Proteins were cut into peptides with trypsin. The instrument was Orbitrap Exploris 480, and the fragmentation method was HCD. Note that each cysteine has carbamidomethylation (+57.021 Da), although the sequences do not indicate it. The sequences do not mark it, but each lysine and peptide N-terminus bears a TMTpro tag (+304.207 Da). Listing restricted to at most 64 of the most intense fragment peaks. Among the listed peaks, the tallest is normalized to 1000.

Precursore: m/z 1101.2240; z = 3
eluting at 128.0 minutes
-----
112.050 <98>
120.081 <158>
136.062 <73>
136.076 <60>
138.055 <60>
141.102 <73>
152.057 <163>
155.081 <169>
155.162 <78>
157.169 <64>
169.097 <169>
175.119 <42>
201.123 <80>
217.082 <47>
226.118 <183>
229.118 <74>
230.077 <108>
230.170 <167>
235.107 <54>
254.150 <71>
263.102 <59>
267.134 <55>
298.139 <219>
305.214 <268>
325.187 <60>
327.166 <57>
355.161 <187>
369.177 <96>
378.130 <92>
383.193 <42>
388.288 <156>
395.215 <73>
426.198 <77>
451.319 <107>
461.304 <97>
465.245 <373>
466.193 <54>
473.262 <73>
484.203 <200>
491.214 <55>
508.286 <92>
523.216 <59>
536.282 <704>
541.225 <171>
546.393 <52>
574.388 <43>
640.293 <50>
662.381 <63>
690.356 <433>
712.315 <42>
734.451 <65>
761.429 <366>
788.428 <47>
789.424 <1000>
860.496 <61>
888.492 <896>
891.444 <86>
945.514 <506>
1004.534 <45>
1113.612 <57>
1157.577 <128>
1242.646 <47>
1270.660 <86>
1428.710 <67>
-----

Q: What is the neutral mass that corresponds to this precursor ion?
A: Multiplying (m/z − 1.00728) by 3 gives a neutral mass of 3300.650 Da.

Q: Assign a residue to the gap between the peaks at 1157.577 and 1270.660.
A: Gap 113.083: leucine or isoleucine (L/I), residue mass 113.084.

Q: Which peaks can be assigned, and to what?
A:
b5: 789.424
b6: 888.492
b2: 536.282
b7: 945.514
b4: 690.356
b1: 465.245
a5: 761.429
intact tag: 305.214
PAE internal: 298.139
PAEAD internal: 484.203
GPAE internal: 355.161
APG internal: 226.118
PG internal: 155.081
AP internal: 169.097
Imm-F: 120.081
y7: 1157.577
ND internal: 230.077
PAEA internal: 369.177
a2: 508.286
DFD internal: 378.130
y8: 1270.660
DI-CO internal: 201.123
DI internal: 229.118
AP-CO internal: 141.102
PGV internal: 254.150
b12: 1428.710
KND internal: 662.381
a6: 860.496
APGV internal: 325.187
DF internal: 263.102
b9: 1113.612
DIDF internal: 491.214
y2: 267.134
DF-CO internal: 235.107
IK internal: 546.393
DT internal: 217.082
b10: 1242.646

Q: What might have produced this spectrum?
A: CAPGVVGPAEADIDFDIIKNDNDTF
Match confidence: confident

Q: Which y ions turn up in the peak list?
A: y2, y7 and y8.

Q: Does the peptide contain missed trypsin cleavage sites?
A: missed=1; after K19.